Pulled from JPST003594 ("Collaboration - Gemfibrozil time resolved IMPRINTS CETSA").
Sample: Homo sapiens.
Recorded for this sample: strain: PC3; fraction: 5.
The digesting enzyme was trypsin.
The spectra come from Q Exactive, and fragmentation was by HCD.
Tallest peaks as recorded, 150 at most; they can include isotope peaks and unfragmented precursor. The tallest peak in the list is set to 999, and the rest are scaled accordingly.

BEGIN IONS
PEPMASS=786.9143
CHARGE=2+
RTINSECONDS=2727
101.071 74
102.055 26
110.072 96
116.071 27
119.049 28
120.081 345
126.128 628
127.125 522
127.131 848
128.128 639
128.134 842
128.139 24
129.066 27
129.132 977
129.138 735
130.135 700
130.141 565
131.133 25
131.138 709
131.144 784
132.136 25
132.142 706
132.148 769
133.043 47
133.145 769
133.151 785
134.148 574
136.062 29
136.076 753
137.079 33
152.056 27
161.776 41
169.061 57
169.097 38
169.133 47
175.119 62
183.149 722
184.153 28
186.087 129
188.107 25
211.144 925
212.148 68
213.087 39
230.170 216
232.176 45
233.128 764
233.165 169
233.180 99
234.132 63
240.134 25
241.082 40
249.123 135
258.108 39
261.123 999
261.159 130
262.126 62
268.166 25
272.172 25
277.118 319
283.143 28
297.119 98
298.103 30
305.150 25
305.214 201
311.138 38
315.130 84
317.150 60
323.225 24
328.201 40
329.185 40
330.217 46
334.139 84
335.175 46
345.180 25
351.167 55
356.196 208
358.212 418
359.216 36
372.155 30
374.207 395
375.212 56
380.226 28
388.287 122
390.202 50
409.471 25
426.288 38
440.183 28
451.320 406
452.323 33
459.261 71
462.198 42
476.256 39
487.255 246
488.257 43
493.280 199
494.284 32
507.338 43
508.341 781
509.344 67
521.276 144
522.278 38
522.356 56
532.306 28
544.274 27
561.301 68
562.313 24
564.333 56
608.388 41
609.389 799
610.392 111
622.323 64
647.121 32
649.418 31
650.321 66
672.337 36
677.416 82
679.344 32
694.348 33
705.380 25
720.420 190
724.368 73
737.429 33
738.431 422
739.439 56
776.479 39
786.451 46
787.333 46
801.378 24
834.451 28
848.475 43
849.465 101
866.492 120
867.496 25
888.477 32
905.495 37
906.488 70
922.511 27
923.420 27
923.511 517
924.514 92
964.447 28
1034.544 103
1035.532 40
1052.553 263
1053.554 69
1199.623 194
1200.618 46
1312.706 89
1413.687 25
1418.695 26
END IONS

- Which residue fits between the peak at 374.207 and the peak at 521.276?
  The distance between the peaks is 147.069, which fits the residue mass of phenylalanine (F), 147.068.

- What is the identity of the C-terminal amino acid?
  K = lysine.

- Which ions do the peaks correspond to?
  {"451.320": "y1", "508.341": "y2", "609.389": "y3", "738.431": "y4", "866.492": "y5", "923.511": "y6", "1052.553": "y7", "1199.623": "y8", "1312.706": "y9", "705.380": "y10++", "261.123": "b2", "374.207": "b3", "521.276": "b4", "650.321": "b5", "964.447": "b8", "720.420": "y4-H2O", "848.475": "y5-H2O", "849.465": "y5-NH3", "905.495": "y6-H2O", "906.488": "y6-NH3", "1034.544": "y7-H2O", "1035.532": "y7-NH3", "356.196": "b3-H2O", "233.128": "a2", "493.280": "a4", "622.323": "a5", "183.149": "int. PL-CO", "186.087": "int. GQ", "211.144": "int. PL", "233.165": "int. LF-CO", "249.123": "int. FE-CO", "258.108": "int. QE", "261.159": "int. LF", "277.118": "int. FE", "297.119": "int. EGQ-H2O", "315.130": "int. EGQ", "334.139": "int. FEG", "358.212": "int. PLF", "390.202": "int. LFE", "462.198": "int. FEGQ", "487.255": "int. PLFE", "544.274": "int. PLFEG", "672.337": "int. PLFEGQ", "101.071": "imm(Q)", "102.055": "imm(E)", "120.081": "imm(F)", "136.076": "imm(Y)", "305.214": "intact tag", "126.128": "tag reporter", "127.125": "tag reporter", "127.131": "tag reporter", "128.128": "tag reporter", "128.134": "tag reporter", "128.139": "tag reporter", "129.132": "tag reporter", "129.138": "tag reporter", "130.135": "tag reporter", "130.141": "tag reporter", "131.133": "tag reporter", "131.138": "tag reporter", "131.144": "tag reporter", "132.136": "tag reporter", "132.142": "tag reporter", "132.148": "tag reporter", "133.145": "tag reporter", "133.151": "tag reporter", "134.148": "tag reporter", "137.079": "imm(Y) isotope", "184.153": "int. PL-CO isotope", "212.148": "int. PL isotope", "234.132": "a2 isotope", "262.126": "b2 isotope", "359.216": "int. PLF isotope", "375.212": "b3 isotope", "452.323": "y1 isotope", "488.257": "int. PLFE isotope", "494.284": "a4 isotope", "509.344": "y2 isotope", "522.278": "b4 isotope", "610.392": "y3 isotope", "739.439": "y4 isotope", "867.496": "y5 isotope", "924.514": "y6 isotope", "1053.554": "y7 isotope", "1200.618": "y8 isotope"}

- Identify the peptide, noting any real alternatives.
  YPLFEGQETGK(+304.21)
Confidence in the match: confident

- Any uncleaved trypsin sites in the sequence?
  The peptide contains none.

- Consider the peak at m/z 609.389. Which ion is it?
  You are looking at y3 at m/z 609.389, which corresponds to the last 3 residues (TGK), charge 1+.

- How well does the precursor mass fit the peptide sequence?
  Error in ppm: -1.0 (calculated m/z 786.9151).

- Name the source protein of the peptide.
  Glycine--tRNA ligase (GARS1, P41250), residues 723 to 733.